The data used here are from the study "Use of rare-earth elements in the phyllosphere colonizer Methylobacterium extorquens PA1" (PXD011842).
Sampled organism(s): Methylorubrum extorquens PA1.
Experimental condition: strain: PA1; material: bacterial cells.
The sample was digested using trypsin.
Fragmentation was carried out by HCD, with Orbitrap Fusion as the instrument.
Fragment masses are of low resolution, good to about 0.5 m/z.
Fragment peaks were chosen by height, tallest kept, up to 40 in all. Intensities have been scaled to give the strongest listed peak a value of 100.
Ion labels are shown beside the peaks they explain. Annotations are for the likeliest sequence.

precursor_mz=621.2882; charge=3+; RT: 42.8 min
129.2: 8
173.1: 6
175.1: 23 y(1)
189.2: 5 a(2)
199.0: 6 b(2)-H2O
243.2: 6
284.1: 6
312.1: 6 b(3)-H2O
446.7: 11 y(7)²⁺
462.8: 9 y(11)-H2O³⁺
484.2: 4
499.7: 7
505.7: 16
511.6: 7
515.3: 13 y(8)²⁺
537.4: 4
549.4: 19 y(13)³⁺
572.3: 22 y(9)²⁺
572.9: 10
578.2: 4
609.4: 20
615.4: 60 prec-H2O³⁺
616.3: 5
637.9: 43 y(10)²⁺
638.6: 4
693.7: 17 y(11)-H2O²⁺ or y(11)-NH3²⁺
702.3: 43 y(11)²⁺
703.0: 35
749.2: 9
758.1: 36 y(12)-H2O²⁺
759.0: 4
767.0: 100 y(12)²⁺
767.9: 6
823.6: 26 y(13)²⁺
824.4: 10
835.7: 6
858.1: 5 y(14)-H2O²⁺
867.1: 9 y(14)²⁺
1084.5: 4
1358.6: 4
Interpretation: ESIEEMNHADRFIDR - very strong
Modified residues: none | Error: +0.2 ppm | Matched intensity: 71% | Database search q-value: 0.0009 | Protein: Bacterioferritin (bfr, A0A1S1P7U4) | Protein's organism: Methylorubrum extorquens | Observed mass: 1860.843 Da | Order taken from the database: A9-D14